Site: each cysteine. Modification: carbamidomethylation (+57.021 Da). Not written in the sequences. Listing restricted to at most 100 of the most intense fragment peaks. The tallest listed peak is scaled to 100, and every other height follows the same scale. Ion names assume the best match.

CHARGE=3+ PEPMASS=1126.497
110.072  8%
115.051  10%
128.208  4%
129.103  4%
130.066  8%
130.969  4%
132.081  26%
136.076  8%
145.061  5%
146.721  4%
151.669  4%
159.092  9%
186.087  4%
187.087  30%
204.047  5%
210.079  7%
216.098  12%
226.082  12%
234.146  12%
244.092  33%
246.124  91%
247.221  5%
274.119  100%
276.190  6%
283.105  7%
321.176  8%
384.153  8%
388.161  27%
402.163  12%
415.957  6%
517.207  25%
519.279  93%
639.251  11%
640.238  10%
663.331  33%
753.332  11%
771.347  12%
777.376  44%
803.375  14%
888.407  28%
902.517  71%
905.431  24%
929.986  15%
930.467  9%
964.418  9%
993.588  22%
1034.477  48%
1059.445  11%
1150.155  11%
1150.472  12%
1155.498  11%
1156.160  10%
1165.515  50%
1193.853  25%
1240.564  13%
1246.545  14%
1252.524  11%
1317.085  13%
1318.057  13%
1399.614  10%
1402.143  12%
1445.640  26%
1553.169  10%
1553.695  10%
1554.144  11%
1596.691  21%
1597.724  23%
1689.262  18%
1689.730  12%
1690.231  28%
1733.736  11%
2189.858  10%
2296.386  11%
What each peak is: 519.279 y5+, 1165.515 y11+, 1034.477 y10+, 777.376 y8+, 663.331 y7+, 888.407 y9-NH3+, 517.207 QMEQ internal, 905.431 y9+, 1596.691 y29++, 1246.545 b12+, 402.163 ESGQ internal, 234.146 y2+, 1553.169 y28++, 136.076 imm Y, 110.072 imm H, 321.176 y3+, 186.087 b2+, 129.103 y1-H2O+
Proposed sequence: GQSSESGIEEELHHESGQYQMEQNGSPTSSK (prob. 85%)
Chemical formula: C136H209N41O58S
Share of listed intensity explained: 33%
Cleavages seen: 11 of 30
Source protein: Raftlin-2 (RFTN2, Q52LD8)
Protein positions: 204-234
Measured neutral mass: 3376.469 Da
Order taken from the database: G1-Q2, S4-L12, H13-Q20, G25-S26, P27-T28, S30-K31

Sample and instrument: Source organism: Homo sapiens. Fragment ions were generated by HCD.